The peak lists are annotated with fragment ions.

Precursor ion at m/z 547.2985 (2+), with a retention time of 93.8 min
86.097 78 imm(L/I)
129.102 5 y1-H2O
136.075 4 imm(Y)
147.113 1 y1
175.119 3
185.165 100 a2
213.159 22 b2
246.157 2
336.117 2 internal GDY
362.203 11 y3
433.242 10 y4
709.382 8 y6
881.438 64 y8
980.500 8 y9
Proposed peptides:
  LVGDYLASQK	firm
PTMs: none
Formula: C49H80N12O16
Calculated monoisotopic mass: 1092.5815 Da
Intensity explained: 98%
Protein match: Ribose ABC transporter, periplasmic ribose-binding subunit (rbsB, Q88K38)
Residues: 152-161
Species: Pseudomonas putida
Observed mass: 1092.582 Da

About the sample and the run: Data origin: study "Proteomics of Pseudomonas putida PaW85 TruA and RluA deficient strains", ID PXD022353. Sample organism: Pseudomonas putida KT2440. Conditions of this sample: strain: PaW85 (KT2440 isogenic); material: whole cells; genotype: wild type; medium: M9 glucose + casamino acids; time: mid-log phase. Digestion enzyme: trypsin. These spectra were measured on LTQ Orbitrap XL.